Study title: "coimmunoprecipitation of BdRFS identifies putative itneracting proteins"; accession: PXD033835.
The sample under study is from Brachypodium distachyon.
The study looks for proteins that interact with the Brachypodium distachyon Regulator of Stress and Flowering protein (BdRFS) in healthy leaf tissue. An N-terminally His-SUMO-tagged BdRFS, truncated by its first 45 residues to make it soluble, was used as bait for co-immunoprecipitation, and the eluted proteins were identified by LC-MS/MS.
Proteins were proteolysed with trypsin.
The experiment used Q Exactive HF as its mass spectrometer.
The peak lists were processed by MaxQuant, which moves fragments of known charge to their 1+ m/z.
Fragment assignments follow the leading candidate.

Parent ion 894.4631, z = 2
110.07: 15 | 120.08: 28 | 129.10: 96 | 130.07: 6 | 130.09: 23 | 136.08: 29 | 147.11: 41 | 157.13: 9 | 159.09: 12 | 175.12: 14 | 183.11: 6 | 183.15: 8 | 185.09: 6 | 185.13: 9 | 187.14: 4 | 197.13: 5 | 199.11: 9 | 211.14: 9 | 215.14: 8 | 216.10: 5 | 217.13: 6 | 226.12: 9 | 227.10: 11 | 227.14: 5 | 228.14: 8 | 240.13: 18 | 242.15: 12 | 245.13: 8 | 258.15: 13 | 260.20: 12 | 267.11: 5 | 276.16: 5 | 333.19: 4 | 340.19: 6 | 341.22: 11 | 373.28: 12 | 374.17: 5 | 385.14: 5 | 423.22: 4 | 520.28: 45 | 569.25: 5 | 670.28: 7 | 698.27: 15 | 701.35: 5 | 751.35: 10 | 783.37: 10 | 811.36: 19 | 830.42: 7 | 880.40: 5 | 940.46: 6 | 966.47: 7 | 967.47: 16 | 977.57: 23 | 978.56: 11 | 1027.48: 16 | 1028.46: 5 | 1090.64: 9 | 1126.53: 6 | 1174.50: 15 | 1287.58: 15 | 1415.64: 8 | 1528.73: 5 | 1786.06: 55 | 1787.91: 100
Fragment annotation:
* 147.11 = y1 +K
* 260.20 = y2 +I
* 373.28 = y3 +L
* 977.57 = y8
* 1090.64 = y9 +I
* 830.42 = y14++
* 216.10 = b3 +GAS
* 698.27 = b7
* 811.36 = b8 +I
* 1174.50 = b11 +SEF
* 1287.58 = b12 +L
* 1415.64 = b13 +Q
* 1528.73 = b14 +L
* 129.10 = y1-H2O
* 130.09 = y1-NH3
* 670.28 = a7
* 783.37 = a8
* 1787.91 = precursor
* 110.07 = H immonium
* 120.08 = F immonium
Potential peptides:
- GASSEEHISEFLQLIK [0.99]
Calculated monoisotopic mass: 1786.9101 Da | Share of listed intensity explained: 50% | Bonds covered: 9 of 15 | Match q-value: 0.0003 | Species: Brachypodium distachyon | Precursor neutral mass: 1786.912 Da | Residues whose order the peaks leave open: G1-A2, S4-H7, S9-F11